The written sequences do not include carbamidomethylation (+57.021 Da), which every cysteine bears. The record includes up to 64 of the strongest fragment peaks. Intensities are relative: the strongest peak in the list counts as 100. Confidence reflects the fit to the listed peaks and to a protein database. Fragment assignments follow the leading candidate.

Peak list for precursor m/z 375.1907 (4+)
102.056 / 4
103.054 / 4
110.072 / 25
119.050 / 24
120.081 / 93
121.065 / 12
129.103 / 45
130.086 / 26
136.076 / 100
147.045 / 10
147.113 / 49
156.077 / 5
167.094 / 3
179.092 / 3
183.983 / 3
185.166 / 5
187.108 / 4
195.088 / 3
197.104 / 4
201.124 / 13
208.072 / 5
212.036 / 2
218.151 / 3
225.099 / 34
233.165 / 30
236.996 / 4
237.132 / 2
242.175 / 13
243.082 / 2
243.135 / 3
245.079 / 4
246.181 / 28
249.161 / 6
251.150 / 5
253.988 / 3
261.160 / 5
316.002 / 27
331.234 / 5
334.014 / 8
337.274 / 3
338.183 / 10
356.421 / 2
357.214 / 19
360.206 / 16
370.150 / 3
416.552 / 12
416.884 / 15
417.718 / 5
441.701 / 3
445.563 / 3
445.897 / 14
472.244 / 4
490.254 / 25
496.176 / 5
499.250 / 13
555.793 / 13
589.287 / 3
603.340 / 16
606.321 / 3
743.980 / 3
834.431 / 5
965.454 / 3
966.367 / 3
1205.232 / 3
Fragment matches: 147.113 -> y1 +K, 606.321 -> y5, 360.206 -> y6²⁺ +L, 834.431 -> y7 +D, 417.718 -> y7²⁺, 499.250 -> y8²⁺ +Y, 555.793 -> y9²⁺ +L, 416.552 -> y10³⁺ +H, 445.563 -> y11³⁺ +S, 129.103 -> y1-H2O, 130.086 -> y1-NH3, 589.287 -> y5-NH3, 370.150 -> b3-H2O, 338.183 -> internal SHL, 102.056 -> Imm-E, 110.072 -> Imm-H, 136.076 -> Imm-Y, 416.884 -> y10³⁺ isotope
Proposed peptides:
1. YSHLYDLSRSEK	very high, 99%
Calculated mass: 1496.7260 Da; Error: +5.2 ppm; Explained intensity: 42%; Cleavages seen: 8 of 11; From protein: NBAS subunit of NRZ tethering complex (NBAS, A2RRP1); Location: 1987-1998; Organism: Homo sapiens; Precursor neutral mass: 1496.734 Da

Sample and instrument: The specimen is from Homo sapiens. Experimental condition: method: Q Exactive, LC-MS/MS. Proteolytic enzyme: trypsin. Fragment ions were generated by HCD.